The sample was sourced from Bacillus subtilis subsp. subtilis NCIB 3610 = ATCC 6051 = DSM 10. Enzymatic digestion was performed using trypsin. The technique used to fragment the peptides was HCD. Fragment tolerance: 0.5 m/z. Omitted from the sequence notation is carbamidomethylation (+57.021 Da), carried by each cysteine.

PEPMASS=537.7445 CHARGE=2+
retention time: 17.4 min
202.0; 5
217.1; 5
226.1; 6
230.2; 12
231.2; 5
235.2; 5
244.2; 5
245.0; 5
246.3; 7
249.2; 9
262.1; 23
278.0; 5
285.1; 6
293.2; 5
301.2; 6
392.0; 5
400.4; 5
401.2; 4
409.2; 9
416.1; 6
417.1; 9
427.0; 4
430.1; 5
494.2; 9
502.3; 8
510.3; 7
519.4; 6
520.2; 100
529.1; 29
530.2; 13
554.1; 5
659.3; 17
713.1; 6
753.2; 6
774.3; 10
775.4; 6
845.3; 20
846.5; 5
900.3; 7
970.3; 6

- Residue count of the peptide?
  9 amino acid residues.

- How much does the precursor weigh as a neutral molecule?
  With 1.00728 as the proton mass, (m/z − 1.00728) × 2 = 1073.474 Da.

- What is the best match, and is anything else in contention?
  NDADENQLR
Confidence in the match: 0.99

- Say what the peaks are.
  * 845.3 = y7
* 659.3 = y5
* 230.2 = b2
* 774.3 = y6
* 900.3 = b8
* 301.2 = b3
* 775.4 = y6 isotope
* 846.5 = y7 isotope
* 202.0 = a2

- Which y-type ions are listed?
  y5, y6 and y7.